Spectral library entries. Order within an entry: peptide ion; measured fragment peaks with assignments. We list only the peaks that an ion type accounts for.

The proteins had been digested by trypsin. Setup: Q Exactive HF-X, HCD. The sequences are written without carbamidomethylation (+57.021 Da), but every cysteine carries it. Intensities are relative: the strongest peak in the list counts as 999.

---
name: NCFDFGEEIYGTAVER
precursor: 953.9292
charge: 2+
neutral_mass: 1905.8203
mz: [120.083, 175.121, 215.142, 243.138, 247.089, 258.058, 275.084, 304.165, 316.118, 403.235, 405.128, 422.154, 423.139, 474.275, 520.159, 537.183, 575.323, 632.346, 795.411, 908.496, 1037.540, 1166.586, 1205.589, 1223.606, 1370.679, 1485.706, 1632.776]
relInt: [310, 195, 236, 51, 157, 89, 999, 117, 51, 110, 62, 255, 161, 191, 97, 377, 81, 513, 706, 330, 421, 187, 56, 847, 400, 383, 323]
ion: ["F immonium", "y1", "EI-CO internal", "EI internal", "a2", "b2-NH3", "b2", "y2", "GEE internal", "y3", "b3-NH3", "b3", "CFD internal", "y4", "b4-NH3", "b4", "y5", "y6", "y7", "y8", "y9", "y10", "y11-H2O", "y11", "y12", "y13", "y14"]
Confidence in the match: high, 99%

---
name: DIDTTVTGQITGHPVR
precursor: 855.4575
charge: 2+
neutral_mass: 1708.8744
mz: [175.122, 201.126, 217.085, 229.121, 344.150, 371.245, 417.204, 427.188, 445.199, 508.307, 518.254, 528.237, 533.302, 546.248, 565.329, 582.836, 627.308, 633.366, 645.318, 666.378, 683.885, 728.356, 732.394, 741.397, 746.367, 779.463, 846.451, 907.524, 964.546, 1048.567, 1065.595, 1164.664, 1265.715, 1311.665, 1339.667, 1366.771, 1481.794]
relInt: [143, 360, 90, 220, 202, 539, 43, 85, 149, 95, 40, 369, 85, 79, 183, 66, 184, 60, 52, 303, 97, 29, 32, 120, 55, 183, 76, 115, 548, 50, 999, 353, 199, 31, 65, 60, 66]
ion: ["y1", "a2", "DT internal", "b2", "b3", "y3", "a4", "b4-H2O", "b4", "y4", "a5", "b5-H2O", "y10^2+", "b5", "y5", "y11^2+", "b6-H2O", "y12^2+", "b6", "y6", "y13^2+", "b7-H2O", "y14-H2O^2+", "y14^2+", "b7", "y7", "p-H2O^2+", "y8", "y9", "y10-NH3", "y10", "y11", "y12", "a13", "b13", "y13", "y14"]
Confidence in the match: high, 99%